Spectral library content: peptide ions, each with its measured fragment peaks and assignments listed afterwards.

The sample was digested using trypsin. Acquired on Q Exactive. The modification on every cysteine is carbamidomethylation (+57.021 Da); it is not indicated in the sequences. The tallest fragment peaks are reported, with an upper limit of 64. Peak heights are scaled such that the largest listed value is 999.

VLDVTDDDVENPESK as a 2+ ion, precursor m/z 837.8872
147.112	42	y1
169.096	30	?
173.128	50	internal VT-CO
185.164	937	a2
187.107	343	internal DV-CO
195.075	20	?
199.107	83	internal PE-CO
201.123	89	internal VT
212.102	58	internal NP
213.159	489	b2
215.102	142	internal DV
216.133	64	y2-H2O
217.081	73	internal TD
227.102	94	internal PE
229.118	142	internal LD
234.144	332	y2
257.195	93	?
279.132	70	?
282.181	27	?
296.124	18	internal PES-H2O
298.138	90	internal DVT-H2O
314.132	98	internal PES
314.168	20	?
316.148	82	internal DVT
323.134	19	internal ENP-H2O
328.186	956	b3
332.107	57	internal TDD
332.144	31	?
341.146	19	internal ENP
345.176	69	y3-H2O
346.087	33	internal DDD
363.186	47	y3
399.258	94	?
411.223	52	?
424.217	27	?
429.122	20	?
431.173	30	internal DVTD
442.227	81	y4-H2O
442.432	40	?
445.153	55	internal DDDV
447.134	121	internal TDDD
460.240	999	y4
518.203	25	?
528.193	62	?
546.202	70	?
557.255	68	y5-NH3
574.281	324	y5
643.214	70	?
657.237	26	?
685.318	35	y6-H2O
686.295	28	y6-NH3
703.323	225	y6
710.366	19	?
772.254	18	?
802.395	138	y7
901.396	20	?
917.411	69	y8
1032.440	98	y9
1147.477	160	y10
1148.464	90	?
1230.498	28	y11-H2O
1248.522	282	y11
1345.768	21	?
1462.601	85	y13
How sure: almost certain

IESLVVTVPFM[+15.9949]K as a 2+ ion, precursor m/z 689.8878
101.069	114	?
102.056	80	imm. E
110.072	126	?
120.081	349	imm. F
129.066	63	?
129.102	108	y1-H2O
130.087	44	y1-NH3
136.076	526	?
143.118	41	?
147.113	50	y1
173.129	114	internal SL-CO
185.165	63	internal LV-CO
186.088	42	?
193.097	64	?
197.129	37	internal VP
199.072	75	internal ES-H2O
201.124	259	internal SL
213.161	68	internal LV
215.139	368	a2
217.082	44	internal ES
217.134	82	internal PF-CO
221.093	55	?
229.119	40	?
230.150	121	y2-CH4SO
243.134	462	b2
244.093	47	?
245.129	97	internal PF
272.161	72	?
282.182	102	internal SLV-H2O
294.148	222	y2
300.193	160	internal SLV
312.156	376	b3-H2O
330.167	386	b3
343.136	38	?
372.150	46	?
377.219	45	y3-CH4SO
383.229	54	?
392.164	165	internal PFM[+15.9949]
397.249	96	?
410.177	42	?
415.255	37	?
425.238	64	b4-H2O
429.232	80	internal ESLV
441.219	94	y3
469.280	70	?
474.272	698	y4-CH4SO
482.295	65	?
509.243	37	?
520.260	44	y4-H2O
538.270	999	y4
556.288	46	?
573.342	41	y5-CH4SO
637.339	61	y5
674.385	57	y6-CH4SO
693.378	212	?
738.384	72	y6
773.460	189	y7-CH4SO
804.423	44	?
821.438	90	?
837.449	78	y7
872.521	56	y8-CH4SO
936.517	85	y8
1082.583	37	?
1224.563	36	?
How sure: almost certain

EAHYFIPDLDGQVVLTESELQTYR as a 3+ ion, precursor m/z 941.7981
101.071	60	imm. Q
109.921	31	?
110.071	173	imm. H
120.081	64	imm. F
129.102	35	?
136.076	63	imm. Y
137.982	33	?
159.091	48	?
160.776	29	?
173.056	42	internal DG
175.118	176	y1
186.087	160	internal GQ
190.081	50	?
199.112	32	?
213.086	156	internal PD
215.137	32	internal LT
229.118	46	internal DL
242.373	34	?
301.114	52	internal DGQ
326.169	56	internal IPD
338.144	235	b3
338.181	92	y2
384.658	34	?
439.229	190	y3
441.197	351	internal PDLD
442.382	106	?
449.030	49	?
473.212	59	a4
483.202	37	b4-H2O
501.207	190	b4
515.246	71	?
556.095	45	?
567.283	165	y4
608.268	45	?
626.275	287	internal PDLDGQ
648.277	354	b5
680.372	181	y5
725.343	85	?
733.363	50	a6
743.349	106	b13^2+
761.360	999	b6
809.411	61	y6
896.438	447	y7
973.433	73	b8
990.800	49	?
1025.486	97	y8
1126.541	346	y9
1239.622	343	y10
1240.610	249	?
1338.675	440	y11
1386.588	62	?
How sure: almost certain

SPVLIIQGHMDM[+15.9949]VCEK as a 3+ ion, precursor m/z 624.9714
129.101	218	y1-H2O
130.087	154	y1-NH3
132.077	75	?
136.076	107	?
147.113	224	y1
157.098	625	a2
169.134	306	internal PV-CO
185.093	530	b2
185.165	147	internal VL-CO
197.129	221	internal PV
199.181	634	internal LI-CO
213.160	200	internal VL
227.176	406	internal LI
233.129	104	?
242.150	75	internal IQ
258.146	127	y2-H2O
266.150	120	b3-H2O
275.081	105	?
276.156	81	y2
284.161	529	b3
310.213	137	internal PVL
326.244	136	internal VLI
369.250	71	a4
386.216	91	?
397.210	131	?
397.246	215	b4
433.260	87	?
436.187	303	y3
535.256	70	y4
584.748	82	?
593.753	74	?
616.750	87	y10-H2O^2+
618.294	175	y5-CH4SO
662.328	203	?
722.354	80	?
733.319	227	y6-CH4SO
739.447	89	?
761.401	104	?
797.318	259	y6
813.418	66	?
837.371	72	?
841.432	337	?
862.441	347	?
864.357	362	y7-CH4SO
928.355	294	y7
975.526	228	?
1001.423	257	y8-CH4SO
1004.498	354	?
1021.508	206	?
1058.441	750	y9-CH4SO
1065.421	383	y8
1101.546	266	?
1122.439	692	y9
1169.478	587	?
1186.500	165	y10-CH4SO
1233.471	578	y10-NH3
1250.493	359	y10
1299.586	712	y11-CH4SO
1363.575	999	y11
1412.649	347	?
1476.668	406	y12
1525.754	335	y13-CH4SO
1589.751	562	y13
1688.820	148	y14
How sure: almost certain

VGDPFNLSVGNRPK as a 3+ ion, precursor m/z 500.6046
101.071	28	?
102.055	55	?
110.072	62	?
112.087	27	imm. R-NH3
120.081	999	imm. F
129.103	213	a2
130.087	46	y1-NH3
133.043	182	?
136.076	142	?
143.118	25	?
147.113	89	y1
157.097	23	b2
157.134	34	?
173.129	114	internal LS-CO
175.119	80	?
183.114	34	internal LS-H2O
183.150	37	?
185.093	32	internal DP-CO
193.098	39	?
201.124	117	internal LS
213.086	24	internal DP
215.138	30	?
217.133	234	internal PF-CO
219.150	304	?
221.129	174	?
229.119	48	?
244.166	47	y2
245.129	149	internal PF
249.122	25	?
262.115	29	internal FN
262.141	48	?
269.163	28	?
272.123	39	b3
343.235	31	?
359.171	132	internal PFN
375.227	32	?
381.123	143	?
389.146	57	?
403.195	29	?
427.240	31	y8-NH3^2+
444.261	41	?
445.235	29	?
466.254	91	?
495.941	59	?
529.382	28	?
535.255	131	?
559.291	34	?
561.362	29	?
571.329	339	y5
658.425	50	?
670.398	197	y6
672.346	32	y12^2+
755.344	270	?
756.329	44	?
757.434	458	y7
771.505	55	?
799.197	38	?
836.424	61	?
870.507	55	y8
886.527	132	?
902.402	170	?
984.552	144	y9
1131.620	61	y10
1272.997	48	?
How sure: almost certain